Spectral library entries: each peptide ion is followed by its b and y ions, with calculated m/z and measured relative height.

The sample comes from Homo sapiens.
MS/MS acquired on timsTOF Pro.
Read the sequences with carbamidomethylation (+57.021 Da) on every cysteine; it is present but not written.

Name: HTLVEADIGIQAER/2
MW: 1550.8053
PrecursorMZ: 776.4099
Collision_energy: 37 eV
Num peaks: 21
239.114 784 b2
304.162 601 y2
352.198 929 b3
375.199 354 y3
451.266 650 b4
503.257 349 y4
580.309 451 b5
616.341 258 y5
651.346 999 b6
673.363 220 y6
766.373 370 b7
786.447 779 y7
879.457 338 b8
901.474 274 y8
936.479 709 b9
972.511 800 y9
1049.563 398 b10
1101.553 424 y10
1200.622 526 y11
1313.706 768 y12
1414.754 451 y13

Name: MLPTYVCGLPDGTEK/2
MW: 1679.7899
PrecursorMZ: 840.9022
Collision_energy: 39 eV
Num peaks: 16
245.132 279 b2
377.203 250 y3
434.225 516 y4
549.251 176 y5
606.296 261 b5
646.304 478 y6
705.364 171 b6
759.388 238 y7
816.410 999 y8
865.395 143 b7
976.440 421 y9
1035.500 138 b9
1075.509 284 y10
1238.572 156 y11
1339.620 261 y12
1436.673 161 y13

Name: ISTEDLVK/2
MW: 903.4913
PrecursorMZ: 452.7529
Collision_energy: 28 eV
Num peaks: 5
359.265 165 y3
474.292 702 y4
546.241 652 b5
704.383 297 y6
791.415 999 y7

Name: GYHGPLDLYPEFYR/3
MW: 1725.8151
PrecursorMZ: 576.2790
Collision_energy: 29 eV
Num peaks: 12
356.177 637 y5++
358.151 795 b3
415.172 590 b4
427.214 748 b8++
485.251 339 y3
614.293 555 y4
625.309 391 b6
711.346 999 y5
740.336 748 b7
835.404 397 y13++
853.420 648 b8
874.409 473 y6

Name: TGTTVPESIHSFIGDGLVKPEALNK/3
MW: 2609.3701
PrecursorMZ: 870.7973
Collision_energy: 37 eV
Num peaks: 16
445.277 588 y4
460.240 838 b5
512.259 823 b10++
534.824 889 y10++
557.293 397 b6
671.372 375 y6
686.336 367 b7
799.467 419 y7
856.928 911 b17++
898.536 999 y8
1023.511 632 b10
1068.641 492 y10
1076.076 588 y20++
1125.610 925 y21++
1175.618 330 b23++
1255.168 852 y24++

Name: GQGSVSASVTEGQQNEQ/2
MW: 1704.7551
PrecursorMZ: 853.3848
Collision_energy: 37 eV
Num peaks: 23
330.141 527 b4
390.162 452 y3
429.209 492 b5
516.241 301 b6
518.221 311 y4
587.278 758 b7
646.279 251 y5
674.310 467 b8
703.301 457 y6
773.379 306 b9
832.343 658 y7
874.427 281 b10
933.391 999 y8
1003.469 286 b11
1032.459 311 y9
1060.491 567 b12
1188.549 497 b13
1190.528 391 y11
1277.560 276 y12
1316.608 316 b14
1376.629 407 y13
1430.651 336 b15
1559.693 507 b16

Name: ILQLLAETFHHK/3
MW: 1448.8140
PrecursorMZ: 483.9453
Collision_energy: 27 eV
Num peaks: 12
355.234 720 b3
421.231 646 y3
468.318 595 b4
491.759 881 y8++
568.299 999 y4
612.330 705 y10++
668.872 691 y11++
669.347 566 y5
798.389 536 y6
869.426 316 y7
982.510 463 y8
1095.595 566 y9

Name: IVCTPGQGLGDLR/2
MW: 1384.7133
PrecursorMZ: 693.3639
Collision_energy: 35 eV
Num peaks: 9
288.203 660 y2
373.190 160 b3
474.238 549 b4
630.357 765 y6
758.416 462 y7
815.437 487 y8
912.490 925 y9
1013.537 999 y10
1173.568 271 y11

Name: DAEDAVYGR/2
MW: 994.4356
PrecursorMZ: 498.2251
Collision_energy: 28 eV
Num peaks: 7
316.114 407 b3
395.204 659 y3
431.141 446 b4
494.272 246 y4
565.309 999 y5
680.336 878 y6
809.379 674 y7

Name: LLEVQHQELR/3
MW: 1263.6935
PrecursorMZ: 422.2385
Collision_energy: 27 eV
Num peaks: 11
288.203 540 y2
341.685 732 y5++
417.246 825 y3
455.249 695 y7++
519.770 652 y8++
545.304 999 y4
682.363 825 y5
810.422 521 y6
909.490 862 y7
977.505 385 b8
1038.533 304 y8

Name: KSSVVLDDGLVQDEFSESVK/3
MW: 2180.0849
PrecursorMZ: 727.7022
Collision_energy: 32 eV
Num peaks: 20
451.235 999 b9++
501.303 585 b5
534.746 81 y9++
549.288 927 y5
584.280 846 y10++
614.387 648 b6
696.356 882 y6
726.846 369 y13++
729.414 756 b7
784.360 486 y14++
825.399 486 y7
840.902 558 y15++
844.441 783 b8
901.463 522 b9
939.970 864 y17++
940.426 495 y8
1014.547 747 b10
1068.484 927 y9
1113.615 261 b11
1167.553 468 y10

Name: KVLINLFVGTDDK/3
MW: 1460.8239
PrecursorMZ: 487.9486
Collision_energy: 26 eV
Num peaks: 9
262.140 604 y2
341.255 575 b3
478.214 485 y4
535.236 879 y5
568.382 539 b5
634.304 999 y6
681.466 430 b6
781.373 470 y7
828.534 380 b7

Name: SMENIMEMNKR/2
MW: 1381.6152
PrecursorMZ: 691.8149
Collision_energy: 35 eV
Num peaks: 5
348.122 765 b3
575.249 765 b5
808.380 999 y6
1035.507 714 y8
1164.550 934 y9

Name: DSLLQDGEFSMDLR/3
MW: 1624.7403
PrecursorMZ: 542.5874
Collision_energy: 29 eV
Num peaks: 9
288.203 482 y2
384.689 752 y6++
403.230 488 y3
534.270 353 y4
621.302 400 y5
768.371 999 y6
897.413 605 y7
954.435 435 y8
1069.462 529 y9